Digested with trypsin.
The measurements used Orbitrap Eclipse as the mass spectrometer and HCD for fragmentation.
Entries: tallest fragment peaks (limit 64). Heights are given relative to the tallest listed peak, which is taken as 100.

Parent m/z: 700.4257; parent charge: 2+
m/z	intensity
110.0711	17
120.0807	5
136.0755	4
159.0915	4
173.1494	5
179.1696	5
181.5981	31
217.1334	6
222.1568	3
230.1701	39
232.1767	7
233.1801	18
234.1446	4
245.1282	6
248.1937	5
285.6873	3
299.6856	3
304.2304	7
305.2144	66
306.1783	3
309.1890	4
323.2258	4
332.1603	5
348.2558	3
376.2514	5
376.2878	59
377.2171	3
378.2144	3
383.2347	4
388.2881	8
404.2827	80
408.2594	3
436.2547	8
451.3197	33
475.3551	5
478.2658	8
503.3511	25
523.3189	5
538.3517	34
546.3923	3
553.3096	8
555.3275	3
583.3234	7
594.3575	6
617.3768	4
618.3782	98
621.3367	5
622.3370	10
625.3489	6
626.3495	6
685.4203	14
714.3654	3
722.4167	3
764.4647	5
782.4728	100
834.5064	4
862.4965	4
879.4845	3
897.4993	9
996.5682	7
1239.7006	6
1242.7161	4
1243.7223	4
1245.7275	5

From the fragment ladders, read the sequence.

Taking the precursor at m/z 700.4257 with its charge of 2+, we get a neutral mass of 1398.837 Da.

y ladder as read from the C-terminus, with water plus a proton (19.018) as the base:
y1 451.3197: +432.3019 = K(+304.21)
y2 538.3517: +87.0320 = S
y3 685.4203: +147.0686 = F
y4 782.4728: +97.0525 = P
y5 897.4993: +115.0265 = D
y6 996.5682: +99.0689 = V
From the last y ion up to MH+: 403.28 = V with the terminal +304.21

b series, reading in from the N-terminus, initial value a proton (1.007):
b1 404.2827: +403.2754 = V with the terminal +304.21
b2 503.3511: +99.0684 = V
b3 618.3782: +115.0271 = D
b5 862.4965: +244.1183 = a gap, perhaps F + P, or L/I + M
Step from the final b ion to the whole peptide (MH+ - H2O): 519.34 = a gap, perhaps K(+304.21) + S

Assigned peptide [+304.2071]-VVDPFSK[+304.2071], theoretical mass 1398.837 Da.

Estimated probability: 99%
Fragment annotation: F immonium 120.0807, int(PF-CO) 217.1334, int(PF) 245.1282, intact tag 305.2144, int(PFS) 332.1603, a1 376.2878, b1 404.2827, y1 451.3197, a2 475.3551, b2 503.3511, y2 538.3517, b3 618.3782, y3 685.4203, y4-H2O 764.4647, y4 782.4728, a5 834.5064, b5 862.4965, y5-H2O 879.4845, y5 897.4993, y6 996.5682